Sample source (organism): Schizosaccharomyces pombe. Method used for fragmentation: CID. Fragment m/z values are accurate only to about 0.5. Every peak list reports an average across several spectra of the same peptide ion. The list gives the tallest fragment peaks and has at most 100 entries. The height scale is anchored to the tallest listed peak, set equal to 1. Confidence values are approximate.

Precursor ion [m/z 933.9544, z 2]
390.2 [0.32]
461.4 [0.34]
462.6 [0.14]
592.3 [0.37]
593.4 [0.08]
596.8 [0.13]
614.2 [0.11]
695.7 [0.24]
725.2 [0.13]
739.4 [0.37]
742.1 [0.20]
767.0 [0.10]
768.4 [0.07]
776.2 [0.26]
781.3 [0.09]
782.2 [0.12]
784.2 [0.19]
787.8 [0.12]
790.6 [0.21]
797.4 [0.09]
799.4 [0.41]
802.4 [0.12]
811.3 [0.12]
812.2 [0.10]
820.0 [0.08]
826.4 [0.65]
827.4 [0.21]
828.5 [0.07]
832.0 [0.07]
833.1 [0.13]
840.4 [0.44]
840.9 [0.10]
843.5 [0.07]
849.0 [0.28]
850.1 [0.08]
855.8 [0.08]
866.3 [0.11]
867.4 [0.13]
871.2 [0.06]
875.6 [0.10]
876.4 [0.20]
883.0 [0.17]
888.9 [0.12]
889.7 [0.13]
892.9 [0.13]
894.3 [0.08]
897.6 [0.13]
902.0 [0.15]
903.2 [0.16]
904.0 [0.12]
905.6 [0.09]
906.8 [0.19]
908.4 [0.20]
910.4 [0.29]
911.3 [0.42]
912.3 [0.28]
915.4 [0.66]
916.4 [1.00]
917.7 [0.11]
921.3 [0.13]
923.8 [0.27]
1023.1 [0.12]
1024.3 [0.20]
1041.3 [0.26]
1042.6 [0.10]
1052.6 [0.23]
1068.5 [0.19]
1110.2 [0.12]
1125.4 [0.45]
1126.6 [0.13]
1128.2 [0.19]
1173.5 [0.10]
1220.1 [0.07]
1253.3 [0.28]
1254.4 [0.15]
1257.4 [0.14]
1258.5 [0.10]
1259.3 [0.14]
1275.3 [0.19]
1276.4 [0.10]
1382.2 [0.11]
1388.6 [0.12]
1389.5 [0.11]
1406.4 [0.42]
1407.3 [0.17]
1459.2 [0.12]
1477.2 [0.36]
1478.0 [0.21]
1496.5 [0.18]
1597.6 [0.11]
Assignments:
390.2 y3
461.4 y4
592.3 y5
739.4 y6
826.4 y7
1068.5 y9
1125.4 y10
1496.5 y13
1597.6 y14
849.0 y15^2
614.2 b6
799.4 b8
725.2 b7-NH3
781.3 b8-H2O
910.4 b9-H2O
1388.6 b13-H2O
593.4 y5 M+1
827.4 y7 M+1
1126.6 y10 M+1
1389.5 b13-H2O M+1
Top candidate: VAVTNEQGELSFMASQR
Match confidence: 0.99
Formula: C78H127N23O28S | Calculated mass: 1865.8942 Da | Intensity explained: 28% | Cleavages seen: 11 of 16 | From protein: Protein sds23/moc1 (sds23, Q09826) | Residues: 168-184